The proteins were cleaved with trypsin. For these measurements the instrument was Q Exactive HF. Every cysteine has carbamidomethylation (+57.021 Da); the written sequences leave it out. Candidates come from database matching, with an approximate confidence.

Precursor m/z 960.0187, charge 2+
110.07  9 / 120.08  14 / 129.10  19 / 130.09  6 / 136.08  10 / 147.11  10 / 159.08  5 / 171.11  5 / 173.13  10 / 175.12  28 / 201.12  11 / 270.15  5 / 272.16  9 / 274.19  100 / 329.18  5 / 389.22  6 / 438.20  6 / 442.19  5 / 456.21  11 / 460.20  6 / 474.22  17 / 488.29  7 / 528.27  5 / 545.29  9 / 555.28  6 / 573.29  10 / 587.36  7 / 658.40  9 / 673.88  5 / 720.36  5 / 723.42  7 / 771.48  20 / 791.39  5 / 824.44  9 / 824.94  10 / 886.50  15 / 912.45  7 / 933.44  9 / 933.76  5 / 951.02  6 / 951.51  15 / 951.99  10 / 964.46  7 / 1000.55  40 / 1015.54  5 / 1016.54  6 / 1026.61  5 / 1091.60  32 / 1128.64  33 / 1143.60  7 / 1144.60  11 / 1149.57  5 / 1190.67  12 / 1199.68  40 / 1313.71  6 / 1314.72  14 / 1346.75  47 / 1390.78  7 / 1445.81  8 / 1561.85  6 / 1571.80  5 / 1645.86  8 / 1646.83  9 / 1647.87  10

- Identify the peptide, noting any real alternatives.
  TGISDVFAKNDLAVVDVR (very strong)

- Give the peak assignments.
  y1 +R 175.12
y2 +V 274.19
y3 +D 389.22
y4 +V 488.29
y5 +V 587.36
y6 +A 658.40
y7 +L 771.48
y8 +D 886.50
y9 +N 1000.55
y10 +K 1128.64
y11 +A 1199.68
y12 +F 1346.75
y12++ 673.88
y13 +V 1445.81
y13++ 723.42
y15 +SD 1647.87
y15++ 824.44
b2 +TG 159.08
b3 +I 272.16
b5 +SD 474.22
b6 +V 573.29
b7 +F 720.36
b8 +A 791.39
b16 1645.86
b5-H2O 456.21
b6-H2O 555.28
a6 545.29
prec-H2O++ 951.02
prec-NH3++ 951.51
internal-GI 171.11
internal-IS-CO 173.13
internal-IS 201.12
imm. F 120.08
y15++ 13C 824.94

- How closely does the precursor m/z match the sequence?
  The theoretical m/z is 960.0153, which gives an error of +3.6 ppm.